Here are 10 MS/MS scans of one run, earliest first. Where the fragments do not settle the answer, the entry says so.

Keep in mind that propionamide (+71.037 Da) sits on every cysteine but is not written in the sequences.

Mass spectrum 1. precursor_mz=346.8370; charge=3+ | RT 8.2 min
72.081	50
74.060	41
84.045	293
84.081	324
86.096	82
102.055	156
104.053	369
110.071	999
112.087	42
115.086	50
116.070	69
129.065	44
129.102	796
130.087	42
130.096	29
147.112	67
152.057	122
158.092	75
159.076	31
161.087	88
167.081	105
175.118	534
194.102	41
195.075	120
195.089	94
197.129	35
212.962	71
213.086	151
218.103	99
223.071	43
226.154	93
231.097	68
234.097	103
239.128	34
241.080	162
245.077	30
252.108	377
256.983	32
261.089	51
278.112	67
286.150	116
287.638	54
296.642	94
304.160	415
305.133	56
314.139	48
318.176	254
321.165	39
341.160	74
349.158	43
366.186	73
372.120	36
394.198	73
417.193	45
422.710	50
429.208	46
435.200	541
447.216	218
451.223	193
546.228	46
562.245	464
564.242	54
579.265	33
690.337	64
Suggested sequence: HGGPKDE[Methyl]ER (55%); or HGGPKDEE[Methyl]R (35%)
Fragment annotation, assuming the first: 110.07 [imm H], 175.12 [y1], 562.25 [y4], 304.16 [y2], 252.11 [b3], 84.08 [imm K-NH3], 84.05 [imm E-H2O], 447.22 [y3], 451.22 [y8^2], 102.06 [imm E], 286.15 [y2-H2O], 234.10 [b3-H2O], 296.64 [b6^2], 195.09 [b2], 226.15 [int(PK)], 158.09 [y1-NH3], 341.16 [prec-NH3^3], 394.20 [y6^2], 690.34 [y5], 287.64 [b6-H2O^2], 422.71 [y7^2], 429.21 [y3-H2O], 349.16 [b4], 112.09 [imm R-NH3], 321.17 [a4], 239.13 [b5^2]

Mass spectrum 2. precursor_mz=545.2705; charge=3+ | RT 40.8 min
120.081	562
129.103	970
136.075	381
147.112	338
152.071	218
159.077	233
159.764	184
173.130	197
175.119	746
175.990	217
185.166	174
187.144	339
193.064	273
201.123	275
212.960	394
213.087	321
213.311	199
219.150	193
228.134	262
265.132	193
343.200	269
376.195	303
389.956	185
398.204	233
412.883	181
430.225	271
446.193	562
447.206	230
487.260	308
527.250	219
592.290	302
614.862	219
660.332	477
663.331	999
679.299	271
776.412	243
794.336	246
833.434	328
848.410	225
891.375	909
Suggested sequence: ASGTVLNVPDTSDNSR via the M+1 peak (85%)
Mods: none | Bond coverage: 6 of 15 | Species: Bos taurus
Fragment annotation: 891.38 [y8], 175.12 [y1], 446.19 [y8^2], 376.20 [y3], 679.30 [y6], 794.34 [y7], 159.08 [b2], 398.20 [b5-H2O]

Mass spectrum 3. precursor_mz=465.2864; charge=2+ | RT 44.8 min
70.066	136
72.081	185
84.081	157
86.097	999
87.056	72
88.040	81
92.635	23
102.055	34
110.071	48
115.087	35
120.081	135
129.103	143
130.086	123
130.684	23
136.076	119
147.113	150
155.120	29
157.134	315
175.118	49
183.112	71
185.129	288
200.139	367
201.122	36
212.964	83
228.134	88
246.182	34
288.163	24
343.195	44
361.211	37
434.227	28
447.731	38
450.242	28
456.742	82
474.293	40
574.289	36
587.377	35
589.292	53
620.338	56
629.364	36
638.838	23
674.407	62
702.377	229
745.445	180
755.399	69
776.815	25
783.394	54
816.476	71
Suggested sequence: LAASLLE[Methyl]AK (90%)
Mods: methylation on E7 | Error: -1.2 ppm | Bond coverage: 7 of 8
Fragment annotation: 86.10 [imm L/I], 200.14 [y2-H2O], 157.13 [a2], 185.13 [b2], 745.45 [y7], 84.08 [imm K-NH3], 147.11 [y1], 129.10 [y1-H2O], 130.09 [y1-NH3], 816.48 [y8], 674.41 [y6], 343.20 [b4], 474.29 [y4], 361.21 [y3], 201.12 [y2-NH3], 587.38 [y5]

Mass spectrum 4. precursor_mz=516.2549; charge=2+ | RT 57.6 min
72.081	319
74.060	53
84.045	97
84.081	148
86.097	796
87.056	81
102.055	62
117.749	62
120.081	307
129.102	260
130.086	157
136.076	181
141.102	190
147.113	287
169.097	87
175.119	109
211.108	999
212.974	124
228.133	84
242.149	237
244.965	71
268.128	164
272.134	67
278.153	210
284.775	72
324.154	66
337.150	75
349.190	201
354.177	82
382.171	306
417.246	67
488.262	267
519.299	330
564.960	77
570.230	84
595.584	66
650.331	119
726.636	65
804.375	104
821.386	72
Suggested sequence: IN[Ammonia-loss]GNMGLAMK (50%); or INGN[Ammonia-loss]MGLAMK (20%)
Fragment annotation, assuming the first: 211.11 [b2], 86.10 [imm L/I], 519.30 [y5], 382.17 [b4], 147.11 [y1], 129.10 [y1-H2O], 242.15 [int(GLA)], 278.15 [y2], 349.19 [y3], 268.13 [b3], 130.09 [y1-NH3], 84.08 [imm K-NH3], 650.33 [y6], 804.38 [y8-NH3], 570.23 [b6], 354.18 [a4], 87.06 [imm N], 821.39 [y8]

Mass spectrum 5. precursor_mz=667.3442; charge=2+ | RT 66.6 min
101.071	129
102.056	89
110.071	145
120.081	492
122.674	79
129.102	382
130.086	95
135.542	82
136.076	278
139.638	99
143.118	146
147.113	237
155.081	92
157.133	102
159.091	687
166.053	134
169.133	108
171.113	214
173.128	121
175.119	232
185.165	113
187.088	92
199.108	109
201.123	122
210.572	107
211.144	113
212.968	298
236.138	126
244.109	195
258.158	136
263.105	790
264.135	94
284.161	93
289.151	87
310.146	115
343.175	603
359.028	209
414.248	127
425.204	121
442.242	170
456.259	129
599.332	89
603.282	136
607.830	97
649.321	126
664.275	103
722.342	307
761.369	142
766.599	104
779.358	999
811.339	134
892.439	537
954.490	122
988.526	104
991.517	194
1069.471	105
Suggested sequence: VGWVLGPDSLM[Dioxidation]K (90%)
Mods: dioxidation on M11 | Error: -0.7 ppm | Bond coverage: 6 of 11
Fragment annotation: 779.36 [y7], 159.09 [imm W], 343.18 [b3], 892.44 [y8], 129.10 [a2], 722.34 [y6], 147.11 [y1], 991.52 [y9], 442.24 [b4], 456.26 [int(GWVL)], 414.25 [a4], 310.15 [y2], 130.09 [y1-NH3]

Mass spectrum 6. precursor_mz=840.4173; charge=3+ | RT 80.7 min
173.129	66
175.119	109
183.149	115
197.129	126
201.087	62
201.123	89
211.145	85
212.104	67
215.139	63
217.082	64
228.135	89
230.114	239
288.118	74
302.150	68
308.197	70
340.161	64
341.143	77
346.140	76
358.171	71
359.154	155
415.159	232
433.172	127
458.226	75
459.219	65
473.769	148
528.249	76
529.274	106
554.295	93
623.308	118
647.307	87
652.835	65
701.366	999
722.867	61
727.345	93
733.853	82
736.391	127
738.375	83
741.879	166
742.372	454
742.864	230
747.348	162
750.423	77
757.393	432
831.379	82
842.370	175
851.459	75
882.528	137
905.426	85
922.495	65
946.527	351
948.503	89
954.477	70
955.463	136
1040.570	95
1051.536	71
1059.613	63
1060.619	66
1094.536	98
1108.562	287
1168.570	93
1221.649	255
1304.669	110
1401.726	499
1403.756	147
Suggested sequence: YGSYNVFWSSNPGLPLLTEM[Oxidation]VK via the M+1 peak (60%)
Fragment annotation: 946.53 [y8], 473.77 [y8^2], 882.53 [y8-CH4SO], 736.39 [y6], 623.31 [y5], 1060.62 [y9 M+1], 1059.61 [y9]

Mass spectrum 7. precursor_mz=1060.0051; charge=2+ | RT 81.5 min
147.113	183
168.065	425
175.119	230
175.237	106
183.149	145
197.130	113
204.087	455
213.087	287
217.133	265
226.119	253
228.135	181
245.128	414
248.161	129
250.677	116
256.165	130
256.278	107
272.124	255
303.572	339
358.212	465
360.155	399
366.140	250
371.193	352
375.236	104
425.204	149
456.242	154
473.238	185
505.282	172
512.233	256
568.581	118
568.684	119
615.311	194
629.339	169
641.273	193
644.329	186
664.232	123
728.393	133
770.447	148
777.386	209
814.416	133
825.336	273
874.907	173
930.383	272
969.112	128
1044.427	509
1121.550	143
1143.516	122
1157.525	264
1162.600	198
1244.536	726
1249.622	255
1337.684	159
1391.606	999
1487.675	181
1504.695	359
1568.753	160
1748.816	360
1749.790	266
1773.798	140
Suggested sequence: VGVDPFLFSINSW[Oxidation]ESYDK (75%)
Fragment annotation: 1391.61 [y11], 1244.54 [y10], 1044.43 [y8], 358.21 [int(PFL)], 245.13 [int(PF)], 360.16 [int(DPF)], 1748.82 [y14], 1504.70 [y12], 371.19 [b4], 213.09 [int(DP)], 825.34 [y6-H2O], 930.38 [y7], 217.13 [int(PF-CO)], 1157.53 [y9], 512.23 [y4], 272.12 [int(GVD)], 615.31 [b6], 641.27 [y5], 473.24 [int(DPFL)], 147.11 [y1], 228.14 [int(IN)], 1487.68 [y12-NH3], 874.91 [y14^2], 505.28 [int(PFLF)], 425.20 [y3], 728.39 [b7], 256.17 [b3]

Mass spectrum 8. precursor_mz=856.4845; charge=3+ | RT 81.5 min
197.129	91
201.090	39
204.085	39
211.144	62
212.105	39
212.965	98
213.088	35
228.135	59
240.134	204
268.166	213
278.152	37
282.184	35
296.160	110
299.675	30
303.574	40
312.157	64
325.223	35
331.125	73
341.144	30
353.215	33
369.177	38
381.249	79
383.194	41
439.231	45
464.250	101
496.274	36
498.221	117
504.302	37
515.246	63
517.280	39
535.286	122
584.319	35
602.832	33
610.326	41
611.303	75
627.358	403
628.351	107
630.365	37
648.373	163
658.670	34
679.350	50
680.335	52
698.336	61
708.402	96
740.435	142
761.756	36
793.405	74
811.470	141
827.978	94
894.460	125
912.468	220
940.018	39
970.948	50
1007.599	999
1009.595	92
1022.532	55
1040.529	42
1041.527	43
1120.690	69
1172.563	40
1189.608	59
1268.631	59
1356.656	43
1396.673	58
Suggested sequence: DPVGEISITPPTPAALPVALPAVANR via the M+1 peak (90%)
Mods: none | Bond coverage: 12 of 25 | Species: Bos taurus
Fragment annotation: 1007.60 [y10], 627.36 [y6], 912.47 [b9], 268.17 [int(PVA)], 240.13 [int(PAA)], 740.44 [y7], 811.47 [y8], 894.46 [b9-H2O], 535.29 [int(PPTPAA)], 498.22 [b5], 296.16 [int(TPP)], 464.25 [int(PPTPA)], 827.98 [y17^2], 197.13 [int(PV)], 381.25 [int(ALPV)], 611.30 [b6], 793.41 [b8-H2O], 1120.69 [y11], 312.16 [b3], 211.14 [int(LP)], 698.34 [b7], 1189.61 [b12-H2O], 680.34 [b7-H2O], 610.33 [y6-NH3], 383.19 [int(PVGE)], 369.18 [b4], 504.30 [y10^2], 278.15 [int(TPP-H2O)], 496.27 [int(PVGEI)], 213.09 [b2], 353.22 [int(PAAL)]

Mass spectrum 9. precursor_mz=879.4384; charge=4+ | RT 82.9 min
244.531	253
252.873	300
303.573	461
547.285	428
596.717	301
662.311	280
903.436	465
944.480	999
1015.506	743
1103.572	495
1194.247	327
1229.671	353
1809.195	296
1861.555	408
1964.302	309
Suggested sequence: FTGAGILAM[Oxidation]ANAGPDTNGSQFFVTLAPTQWLDGK via the M+2 peak (50%); or FTGAGILAM[Oxidation]ANAGPDTN[Deamidated]GSQFFVTLAPTQWLDGK via the M+1 peak (5%)
Fragment annotation, assuming the first: 944.48 [y8], 1015.51 [y9], 547.29 [b6], 1229.67 [y11]

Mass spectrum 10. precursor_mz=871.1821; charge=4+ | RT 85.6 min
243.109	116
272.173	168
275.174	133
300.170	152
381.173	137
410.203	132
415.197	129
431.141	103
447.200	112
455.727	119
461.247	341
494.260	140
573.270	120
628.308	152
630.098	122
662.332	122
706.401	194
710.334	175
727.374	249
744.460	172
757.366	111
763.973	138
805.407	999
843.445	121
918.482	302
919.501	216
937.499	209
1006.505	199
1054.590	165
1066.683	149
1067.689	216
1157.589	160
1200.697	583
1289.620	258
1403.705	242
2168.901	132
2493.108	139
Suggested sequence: IWDVNVNSVVNTFTMGSNVLDQQLGCLWQK via the M+2 peak (55%); or IWDVNVNSVVNTFTMGSN[Deamidated]VLDQQLGCLWQK via the M+1 peak (15%); or IWDVNVNSVVN[Deamidated]TFTMGSNVLDQQLGCLWQK via the M+1 peak (10%); or IWDVNVN[Deamidated]SVVNTFTMGSNVLDQQLGCLWQK via the M+1 peak (10%)
Species: Bos taurus
Fragment annotation, assuming the first: 805.41 [y6], 461.25 [y3], 918.48 [y7], 1289.62 [y10], 727.37 [b6], 272.17 [a2], 300.17 [b2], 628.31 [b5], 275.17 [y2], 415.20 [b3]

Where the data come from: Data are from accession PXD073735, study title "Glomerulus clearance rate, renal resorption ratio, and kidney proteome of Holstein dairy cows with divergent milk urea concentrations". Species sampled: Bos taurus. Cleavage enzyme: trypsin. Spectrometer: Q Exactive HF.